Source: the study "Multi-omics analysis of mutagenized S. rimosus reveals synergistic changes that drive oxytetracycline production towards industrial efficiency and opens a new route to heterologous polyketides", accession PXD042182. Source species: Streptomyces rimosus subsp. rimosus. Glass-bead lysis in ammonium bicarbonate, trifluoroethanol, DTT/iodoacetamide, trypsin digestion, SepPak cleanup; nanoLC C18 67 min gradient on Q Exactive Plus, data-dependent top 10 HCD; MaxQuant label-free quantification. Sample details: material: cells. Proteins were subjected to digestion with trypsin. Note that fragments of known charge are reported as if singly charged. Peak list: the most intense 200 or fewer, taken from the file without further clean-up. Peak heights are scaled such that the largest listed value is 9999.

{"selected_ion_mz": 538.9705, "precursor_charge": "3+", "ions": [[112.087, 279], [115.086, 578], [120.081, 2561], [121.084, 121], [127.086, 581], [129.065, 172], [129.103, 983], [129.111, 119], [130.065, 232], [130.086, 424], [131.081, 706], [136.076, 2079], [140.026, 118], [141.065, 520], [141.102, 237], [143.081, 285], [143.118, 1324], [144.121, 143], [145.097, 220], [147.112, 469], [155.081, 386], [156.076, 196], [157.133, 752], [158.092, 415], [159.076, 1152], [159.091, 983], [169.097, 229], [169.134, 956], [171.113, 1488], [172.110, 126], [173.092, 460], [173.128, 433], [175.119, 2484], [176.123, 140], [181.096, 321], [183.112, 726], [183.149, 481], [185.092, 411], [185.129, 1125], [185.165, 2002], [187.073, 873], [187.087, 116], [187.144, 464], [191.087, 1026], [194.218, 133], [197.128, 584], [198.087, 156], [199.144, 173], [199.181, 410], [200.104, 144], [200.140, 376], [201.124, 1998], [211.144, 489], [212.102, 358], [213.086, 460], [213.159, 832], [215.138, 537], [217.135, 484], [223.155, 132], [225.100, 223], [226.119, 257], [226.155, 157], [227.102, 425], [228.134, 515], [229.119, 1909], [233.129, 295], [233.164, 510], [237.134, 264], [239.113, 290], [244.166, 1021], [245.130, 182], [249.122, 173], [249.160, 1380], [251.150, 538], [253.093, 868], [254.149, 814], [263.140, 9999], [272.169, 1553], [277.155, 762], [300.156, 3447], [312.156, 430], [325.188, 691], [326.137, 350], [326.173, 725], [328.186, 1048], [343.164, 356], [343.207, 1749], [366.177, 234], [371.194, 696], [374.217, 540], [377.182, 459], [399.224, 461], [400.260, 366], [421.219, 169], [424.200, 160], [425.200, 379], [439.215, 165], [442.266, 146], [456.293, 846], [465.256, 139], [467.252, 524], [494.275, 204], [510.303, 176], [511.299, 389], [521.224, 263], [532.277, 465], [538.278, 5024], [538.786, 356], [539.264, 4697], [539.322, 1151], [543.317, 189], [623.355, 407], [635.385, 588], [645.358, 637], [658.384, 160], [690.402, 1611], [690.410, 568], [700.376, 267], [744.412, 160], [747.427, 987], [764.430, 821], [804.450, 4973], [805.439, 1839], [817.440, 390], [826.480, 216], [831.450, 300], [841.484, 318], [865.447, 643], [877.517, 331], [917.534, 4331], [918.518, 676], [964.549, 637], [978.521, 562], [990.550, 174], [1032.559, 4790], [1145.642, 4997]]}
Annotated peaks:
175.119: y1
272.169: y2
343.207: y3
172.110: y3++
456.293: y4
690.402: y6
747.427: y7
374.217: y7++
804.450: y8
917.534: y9
1032.559: y10
1145.642: y11
658.384: y13++
187.073: b2
300.156: b3
371.194: b4
158.092: y1-NH3
159.076: a2
212.102: internal-GGP
228.134: internal-LGG
325.188: internal-LGGP
328.186: internal-VLD
343.164: internal-DLGG
399.224: internal-DLAV
112.087: imm(R-NH3)
176.123: y1 isotope
Peptide matches:
1) ADLAVLDLGGPHLAPR (firm, 99%)
Modifications: none; Chemical formula: C72H119N21O21; Calculated monoisotopic mass: 1613.8889 Da; Precursor error: +0.5 ppm; Matched intensity: 34%; Bonds covered: 13 of 15; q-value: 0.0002; Source protein: Atrazine chlorohydrolase (atzA, A0ABY3ZB80); Protein positions: 376-391; Organism: Streptomyces rimosus; Neutral mass: 1613.890 Da; Stretches of unproven order: A1-D2, P11-H12